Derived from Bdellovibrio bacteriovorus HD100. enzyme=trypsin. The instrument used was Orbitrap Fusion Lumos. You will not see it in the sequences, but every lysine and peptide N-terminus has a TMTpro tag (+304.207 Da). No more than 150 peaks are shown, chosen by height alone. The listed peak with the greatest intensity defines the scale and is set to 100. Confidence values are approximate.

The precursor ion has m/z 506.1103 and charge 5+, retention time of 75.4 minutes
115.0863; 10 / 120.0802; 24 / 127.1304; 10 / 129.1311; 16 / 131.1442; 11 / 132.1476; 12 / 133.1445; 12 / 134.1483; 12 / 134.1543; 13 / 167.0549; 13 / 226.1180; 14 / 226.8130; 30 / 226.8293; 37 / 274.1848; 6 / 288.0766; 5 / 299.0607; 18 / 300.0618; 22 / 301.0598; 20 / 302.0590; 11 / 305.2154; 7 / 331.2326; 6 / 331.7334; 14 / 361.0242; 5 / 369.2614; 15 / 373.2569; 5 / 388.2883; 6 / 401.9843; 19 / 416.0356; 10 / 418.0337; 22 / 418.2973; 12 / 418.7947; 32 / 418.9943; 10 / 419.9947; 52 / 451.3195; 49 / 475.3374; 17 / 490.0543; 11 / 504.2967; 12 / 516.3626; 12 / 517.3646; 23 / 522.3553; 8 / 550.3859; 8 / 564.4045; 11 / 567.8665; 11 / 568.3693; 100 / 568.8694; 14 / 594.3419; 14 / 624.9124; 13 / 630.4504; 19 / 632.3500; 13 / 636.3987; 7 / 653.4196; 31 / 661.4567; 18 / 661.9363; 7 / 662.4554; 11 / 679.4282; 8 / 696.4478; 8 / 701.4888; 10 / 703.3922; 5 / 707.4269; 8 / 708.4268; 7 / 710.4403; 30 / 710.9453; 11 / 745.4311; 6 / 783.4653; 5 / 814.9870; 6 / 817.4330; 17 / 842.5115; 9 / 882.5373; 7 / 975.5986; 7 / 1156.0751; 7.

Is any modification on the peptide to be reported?
No, nothing to report.

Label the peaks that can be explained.
451.3195 -> y1 +K, 522.3553 -> y2 +A, 636.3987 -> y3 +N, 783.4653 -> y4 +F, 882.5373 -> y5 +V, 369.2614 -> b1(2+) +K, 418.7947 -> b2(2+) +V, 475.3374 -> b3(2+) +L, 568.3693 -> b5(2+) +AD, 624.9124 -> b6(2+) +I, 653.4196 -> b7(2+) +G, 710.4403 -> b8(2+) +N, 120.0802 -> Imm-F, 305.2154 -> cleaved tag, 127.1304 -> tag reporter, 129.1311 -> tag reporter, 131.1442 -> tag reporter, 132.1476 -> tag reporter, 133.1445 -> tag reporter, 134.1483 -> tag reporter, 134.1543 -> tag reporter, 568.8694 -> b5(2+)+i, 710.9453 -> b8(2+)+i

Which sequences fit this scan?
KVLADIGNPQVFNAK
Assignment confidence: very high
Lower-ranked matches: none close
Probable co-eluting peptide: LVLANAQMVVR (3+, m/z 506.64): 274.1848 -> y2, 373.2569 -> y3, 504.2967 -> y4, 517.3646 -> b2, 630.4504 -> b3, 632.3500 -> y5, 701.4888 -> b4, 703.3922 -> y6, 817.4330 -> y7